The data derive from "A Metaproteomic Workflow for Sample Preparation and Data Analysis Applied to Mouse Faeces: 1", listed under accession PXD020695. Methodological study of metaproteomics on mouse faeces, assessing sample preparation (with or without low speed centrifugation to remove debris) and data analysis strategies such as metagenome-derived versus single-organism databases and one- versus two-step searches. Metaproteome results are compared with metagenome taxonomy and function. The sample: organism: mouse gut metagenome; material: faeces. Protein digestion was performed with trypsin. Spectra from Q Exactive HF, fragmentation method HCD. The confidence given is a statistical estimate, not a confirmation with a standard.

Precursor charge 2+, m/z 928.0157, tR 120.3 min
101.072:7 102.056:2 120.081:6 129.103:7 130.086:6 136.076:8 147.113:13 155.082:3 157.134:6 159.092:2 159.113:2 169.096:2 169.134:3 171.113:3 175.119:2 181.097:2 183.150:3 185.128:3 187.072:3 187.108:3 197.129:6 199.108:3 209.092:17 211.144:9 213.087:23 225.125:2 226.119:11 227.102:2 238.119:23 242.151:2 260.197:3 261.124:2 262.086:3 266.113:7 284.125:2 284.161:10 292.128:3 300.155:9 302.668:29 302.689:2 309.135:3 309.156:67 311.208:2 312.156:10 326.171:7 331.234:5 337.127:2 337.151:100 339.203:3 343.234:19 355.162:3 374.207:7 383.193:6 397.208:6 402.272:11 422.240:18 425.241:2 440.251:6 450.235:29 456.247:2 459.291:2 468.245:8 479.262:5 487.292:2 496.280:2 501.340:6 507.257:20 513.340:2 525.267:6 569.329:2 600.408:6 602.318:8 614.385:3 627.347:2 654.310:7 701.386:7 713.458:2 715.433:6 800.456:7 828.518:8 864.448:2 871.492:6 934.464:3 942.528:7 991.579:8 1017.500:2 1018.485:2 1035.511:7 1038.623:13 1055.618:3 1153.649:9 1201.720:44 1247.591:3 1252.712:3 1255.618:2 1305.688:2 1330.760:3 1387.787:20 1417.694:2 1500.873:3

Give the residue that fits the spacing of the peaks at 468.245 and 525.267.
That is a gap of 57.022, so it matches glycine (G) (residue mass 57.021).

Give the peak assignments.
{"a1": 102.056, "y1-H2O": 129.103, "y1-NH3": 130.086, "Imm-Y": 136.076, "y1": 147.113, "int. PG": 155.082, "int. AL-CO": 157.134, "int. LG": 171.113, "int. PL-CO": 183.150, "int. AL": 185.128, "int. GE": 187.072, "a2": 199.108, "b2-H2O": 209.092, "int. PL": 211.144, "int. PGA": 226.119, "b2": 227.102, "int. GAL": 242.151, "y2": 260.197, "b3-H2O": 266.113, "b3": 284.125, "int. LGE": 300.155, "y3": 331.234, "b4-H2O": 337.151, "int. PGAL": 339.203, "b4": 355.162, "int. PLY": 374.207, "int. LGEP": 397.208, "y4": 402.272, "a5": 440.251, "b5-H2O": 450.235, "b5": 468.245, "y9-H2O++": 487.292, "y5": 501.340, "b6-H2O": 507.257, "b6": 525.267, "y6": 600.408, "int. PLYLD": 602.318, "b7": 654.310, "int. PLYLDV": 701.386, "y7": 715.433, "y8": 828.518, "b9": 864.448, "y9": 991.579, "y11": 1201.720, "b12": 1255.618, "y12": 1330.760, "y13": 1387.787, "y14": 1500.873}

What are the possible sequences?
EPGALGEPLYLDVVAALK
Confidence: 99%

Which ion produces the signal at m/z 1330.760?
The ion at m/z 1330.760 is y12, corresponding to the last 12 residues (EPLYLDVVAALK), charge 1+.

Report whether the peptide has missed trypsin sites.
Zero missed sites.

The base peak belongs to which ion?
Peak at m/z 337.151, assigned b4-H2O: the first 4 residues (EPGA), charge 1+ after loss of water.